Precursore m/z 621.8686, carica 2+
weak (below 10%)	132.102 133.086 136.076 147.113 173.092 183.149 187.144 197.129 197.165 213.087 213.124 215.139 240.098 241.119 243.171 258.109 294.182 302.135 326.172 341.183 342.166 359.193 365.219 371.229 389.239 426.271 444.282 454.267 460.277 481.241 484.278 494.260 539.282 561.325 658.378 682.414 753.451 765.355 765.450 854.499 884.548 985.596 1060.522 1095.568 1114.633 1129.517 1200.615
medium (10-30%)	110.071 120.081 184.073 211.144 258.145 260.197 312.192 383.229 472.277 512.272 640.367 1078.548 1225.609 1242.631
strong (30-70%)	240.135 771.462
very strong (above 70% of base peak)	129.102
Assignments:
132.102: y1
260.197: y2
389.239: y3
460.277: y4
561.325: y5
771.462: y7
884.548: y8
985.596: y9
1114.633: y10
258.145: b2
359.193: b3
472.277: b4
682.414: b6
854.499: b8
243.171: y2-NH3
371.229: y3-H2O
753.451: y7-H2O
240.135: b2-H2O
241.119: b2-NH3
341.183: b3-H2O
342.166: b3-NH3
454.267: b4-H2O
765.450: b7-H2O
383.229: b7-H2O^2
444.282: a4
294.182: int TIP-H2O
302.135: int TAE
312.192: int TIP
512.272: int PLTAE
640.367: int PLTAEK
Best candidate: KETIPLTAEKL [near certain]
Modifications: none
Chemical formula: C56H99N13O18
Calculated mass: 1241.7231 Da
Mass error: -0.4 ppm
Matched intensity: 46%
Cleavages seen: 9 of 10
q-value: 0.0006
From protein: G1/S-specific cyclin-D1 (CCND1, P24385)
Residues: 114-124
Taxon: Homo sapiens

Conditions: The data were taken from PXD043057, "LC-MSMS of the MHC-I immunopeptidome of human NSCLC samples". Organism(s): Homo sapiens. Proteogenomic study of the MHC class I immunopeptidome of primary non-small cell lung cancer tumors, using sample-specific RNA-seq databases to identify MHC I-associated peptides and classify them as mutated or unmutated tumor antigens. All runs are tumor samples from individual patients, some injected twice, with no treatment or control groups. No protease step here; the peptides were measured undigested. The instrument was orbitrap.